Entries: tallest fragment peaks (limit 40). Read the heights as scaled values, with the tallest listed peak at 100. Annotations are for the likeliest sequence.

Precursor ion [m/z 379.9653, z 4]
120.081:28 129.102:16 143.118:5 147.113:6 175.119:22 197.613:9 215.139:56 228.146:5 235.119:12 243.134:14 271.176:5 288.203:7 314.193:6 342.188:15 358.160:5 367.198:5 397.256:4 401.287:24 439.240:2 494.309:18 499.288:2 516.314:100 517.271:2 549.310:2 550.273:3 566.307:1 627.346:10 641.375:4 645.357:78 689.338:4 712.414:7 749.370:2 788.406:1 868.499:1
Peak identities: {"y12 2+": 645.357, "F immonium": 120.081, "y4": 494.309, "y1-H2O": 129.102, "b3": 342.188, "y6": 712.414, "y1": 147.113, "a3": 314.193, "b2": 228.146, "int. Q[-17.0265]VGV": 367.198, "y3": 397.256, "b7-NH3": 689.338, "y5": 641.375, "b5": 550.273, "b4": 439.240, "b8-NH3": 788.406, "y8": 868.499}
Possible peptides:
- RANPQ[-17.0265]VGVAFPHIK - 75%
- something unlisted - 25%
Observed mass: 1515.832 Da

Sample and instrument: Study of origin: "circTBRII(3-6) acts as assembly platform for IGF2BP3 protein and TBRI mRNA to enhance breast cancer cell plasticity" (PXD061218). Source organism: Homo sapiens. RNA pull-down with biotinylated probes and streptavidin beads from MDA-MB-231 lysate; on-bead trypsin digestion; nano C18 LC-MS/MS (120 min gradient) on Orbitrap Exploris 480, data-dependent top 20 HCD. Recorded for this sample: strain: MDA-MB-231; material: cell lysate; extract: RNA pull-down with biotinylated antisense probe, on-bead tryptic digest. Proteins were cut into peptides with trypsin. The measurements used Orbitrap Exploris 480 as the mass spectrometer and HCD for fragmentation.